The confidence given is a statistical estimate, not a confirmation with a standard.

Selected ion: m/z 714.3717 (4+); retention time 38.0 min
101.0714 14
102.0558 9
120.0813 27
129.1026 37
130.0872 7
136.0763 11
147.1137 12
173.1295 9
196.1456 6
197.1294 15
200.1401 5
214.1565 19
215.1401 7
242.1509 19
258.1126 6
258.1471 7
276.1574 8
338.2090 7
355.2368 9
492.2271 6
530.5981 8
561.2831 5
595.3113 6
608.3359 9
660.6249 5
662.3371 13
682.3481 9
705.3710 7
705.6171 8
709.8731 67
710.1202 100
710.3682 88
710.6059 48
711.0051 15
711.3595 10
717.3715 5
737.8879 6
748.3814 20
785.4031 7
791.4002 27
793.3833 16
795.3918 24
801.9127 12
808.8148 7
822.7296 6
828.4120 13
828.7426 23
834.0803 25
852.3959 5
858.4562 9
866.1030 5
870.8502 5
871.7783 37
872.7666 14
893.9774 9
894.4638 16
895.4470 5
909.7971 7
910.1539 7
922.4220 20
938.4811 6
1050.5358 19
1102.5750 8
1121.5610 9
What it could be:
- QLLQELGREPTPEEIAKEMGISEEK: firm, 99%
Modified residues: none | Elemental formula: C122H204N32O44S | Cleavages seen: 13 of 24 | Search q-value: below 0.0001 | From protein: RNA polymerase sigma factor SigA (sigA, A0A1M6A647) | Observed mass: 2853.458 Da | Stretches of unproven order: Q1-L2, L6-T11, P12-E13, E14-I15, A16-K17, G20-I21, S22-E23
What each peak is: [(147.1137, "y1"), (276.1574, "y2"), (492.2271, "y4"), (662.3371, "y6"), (793.3833, "y7"), (922.4220, "y8"), (1121.5610, "y10"), (561.2831, "y10++"), (682.3481, "y12++"), (795.3918, "y14++"), (530.5981, "y14+++"), (748.3814, "y20+++"), (791.4002, "y21+++"), (834.0803, "y22+++"), (871.7783, "y23+++"), (242.1509, "b2"), (355.2368, "b3"), (129.1026, "y1-H2O"), (130.0872, "y1-NH3"), (258.1471, "y2-H2O"), (338.2090, "b3-NH3"), (595.3113, "b5-NH3"), (737.8879, "b13-NH3++"), (801.9127, "b14-H2O++"), (858.4562, "b15-H2O++"), (893.9774, "b16-H2O++"), (894.4638, "b16-NH3++"), (101.0714, "a1"), (214.1565, "a2"), (709.8731, "precursor-H2O++++"), (710.1202, "precursor-NH3++++"), (200.1401, "int(AK)"), (102.0558, "Imm-E"), (710.3682, "precursor-NH3++++ 13C")]

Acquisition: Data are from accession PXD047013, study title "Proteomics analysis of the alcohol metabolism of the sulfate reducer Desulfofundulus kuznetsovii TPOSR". Derived from Desulfofundulus sp. TPOSR. Recorded for this sample: strain: TPOSR (DSM 110707); genome: GCF_011393055.1; material: cells; treatment: lactate (20 mM) as electron donor; time: mid-exponential phase. Proteins were subjected to digestion with trypsin. For these measurements the instrument was Orbitrap Exploris 480 and fragmentation was done by HCD.